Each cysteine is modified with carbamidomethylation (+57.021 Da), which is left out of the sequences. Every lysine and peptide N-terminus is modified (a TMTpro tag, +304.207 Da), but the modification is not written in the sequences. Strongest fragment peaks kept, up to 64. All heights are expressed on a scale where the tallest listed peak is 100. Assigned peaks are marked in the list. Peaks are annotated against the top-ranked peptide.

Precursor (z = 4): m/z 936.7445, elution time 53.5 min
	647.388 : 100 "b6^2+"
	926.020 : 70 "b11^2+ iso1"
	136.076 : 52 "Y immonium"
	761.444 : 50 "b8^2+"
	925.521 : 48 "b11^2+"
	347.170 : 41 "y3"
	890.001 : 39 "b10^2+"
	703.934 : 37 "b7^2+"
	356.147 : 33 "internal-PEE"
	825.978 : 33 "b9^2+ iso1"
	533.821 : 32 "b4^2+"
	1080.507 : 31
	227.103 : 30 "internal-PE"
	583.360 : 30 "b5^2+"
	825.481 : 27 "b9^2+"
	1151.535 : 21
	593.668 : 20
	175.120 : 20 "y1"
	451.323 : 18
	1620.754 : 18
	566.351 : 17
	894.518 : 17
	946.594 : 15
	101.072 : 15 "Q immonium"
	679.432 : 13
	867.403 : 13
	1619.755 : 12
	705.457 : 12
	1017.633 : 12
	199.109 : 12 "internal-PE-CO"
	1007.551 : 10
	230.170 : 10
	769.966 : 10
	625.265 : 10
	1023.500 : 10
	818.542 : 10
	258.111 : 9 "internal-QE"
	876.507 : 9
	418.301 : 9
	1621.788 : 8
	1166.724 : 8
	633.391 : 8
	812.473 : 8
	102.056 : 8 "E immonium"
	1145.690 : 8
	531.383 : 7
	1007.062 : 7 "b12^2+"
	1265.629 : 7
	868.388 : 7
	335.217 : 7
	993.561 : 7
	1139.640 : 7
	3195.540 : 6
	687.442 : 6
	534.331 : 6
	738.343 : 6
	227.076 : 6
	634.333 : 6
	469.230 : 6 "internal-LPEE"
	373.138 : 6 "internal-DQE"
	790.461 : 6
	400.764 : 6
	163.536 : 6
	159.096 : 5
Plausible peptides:
1) KDVDVQIDQEAYLPEEIAGGVEIYNGDR (90%)
Modifications: only the fixed ones
Monoisotopic mass: 3742.9187 Da
Bond coverage: 11 of 27
Source protein: V-type proton ATPase subunit E 1 (Atp6v1e1, P50518)
Protein's organism: Mus musculus

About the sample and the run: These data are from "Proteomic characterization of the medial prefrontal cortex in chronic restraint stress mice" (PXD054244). The material is from Mus musculus. The peptides come from proteins digested with trypsin. Mass spectrometer: Orbitrap Fusion Lumos.